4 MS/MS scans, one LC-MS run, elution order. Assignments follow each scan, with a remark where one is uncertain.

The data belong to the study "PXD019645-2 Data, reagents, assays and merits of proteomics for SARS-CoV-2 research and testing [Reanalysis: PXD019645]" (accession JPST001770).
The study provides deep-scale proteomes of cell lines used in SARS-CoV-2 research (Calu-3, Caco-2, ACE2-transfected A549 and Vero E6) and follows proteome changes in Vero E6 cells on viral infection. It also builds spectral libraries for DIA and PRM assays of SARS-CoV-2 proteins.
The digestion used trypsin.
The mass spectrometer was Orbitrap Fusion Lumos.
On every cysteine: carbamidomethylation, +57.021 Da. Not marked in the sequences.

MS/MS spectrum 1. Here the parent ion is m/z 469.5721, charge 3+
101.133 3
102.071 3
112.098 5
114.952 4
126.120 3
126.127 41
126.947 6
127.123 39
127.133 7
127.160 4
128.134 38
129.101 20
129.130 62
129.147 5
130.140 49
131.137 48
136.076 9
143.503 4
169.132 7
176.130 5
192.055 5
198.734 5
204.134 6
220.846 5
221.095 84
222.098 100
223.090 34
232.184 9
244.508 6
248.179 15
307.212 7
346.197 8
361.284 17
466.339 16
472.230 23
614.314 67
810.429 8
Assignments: none
What it could be: not identified

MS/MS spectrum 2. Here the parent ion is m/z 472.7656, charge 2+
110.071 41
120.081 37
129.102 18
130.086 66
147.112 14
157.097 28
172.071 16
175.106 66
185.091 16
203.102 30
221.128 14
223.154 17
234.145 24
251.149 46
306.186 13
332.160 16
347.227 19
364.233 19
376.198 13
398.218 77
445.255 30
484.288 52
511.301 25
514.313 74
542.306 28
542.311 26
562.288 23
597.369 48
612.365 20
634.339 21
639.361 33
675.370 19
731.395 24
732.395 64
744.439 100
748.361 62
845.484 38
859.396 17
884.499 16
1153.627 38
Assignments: 110.071 -> imm H, 129.102 -> y(1)-H2O+, 130.086 -> y(1)-NH3+, 147.112 -> y(1)+, 223.154 -> a(2)+, 234.145 -> y(2)+, 251.149 -> b(2)+, 347.227 -> y(3)+, 364.233 -> b(3)+
What it could be:
1) HLLM(ox)SISK (75%)
2) anything else (25%)

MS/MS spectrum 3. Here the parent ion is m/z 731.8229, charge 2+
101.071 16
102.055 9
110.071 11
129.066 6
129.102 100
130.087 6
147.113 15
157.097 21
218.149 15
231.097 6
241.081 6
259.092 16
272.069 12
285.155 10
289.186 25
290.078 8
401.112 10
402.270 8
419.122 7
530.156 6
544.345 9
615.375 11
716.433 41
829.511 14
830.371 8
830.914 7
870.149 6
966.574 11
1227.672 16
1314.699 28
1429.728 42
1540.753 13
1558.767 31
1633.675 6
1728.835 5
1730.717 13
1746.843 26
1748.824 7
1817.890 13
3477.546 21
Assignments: none
What it could be: no reliable match

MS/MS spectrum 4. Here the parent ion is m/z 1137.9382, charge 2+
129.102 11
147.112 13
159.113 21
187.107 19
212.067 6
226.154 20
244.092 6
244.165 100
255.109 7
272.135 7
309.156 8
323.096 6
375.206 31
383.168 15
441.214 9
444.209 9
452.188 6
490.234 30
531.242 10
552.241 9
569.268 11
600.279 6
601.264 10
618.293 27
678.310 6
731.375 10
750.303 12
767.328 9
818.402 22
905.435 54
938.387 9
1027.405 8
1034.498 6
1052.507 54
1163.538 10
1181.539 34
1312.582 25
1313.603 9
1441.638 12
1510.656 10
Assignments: none
What it could be: no peptide assigned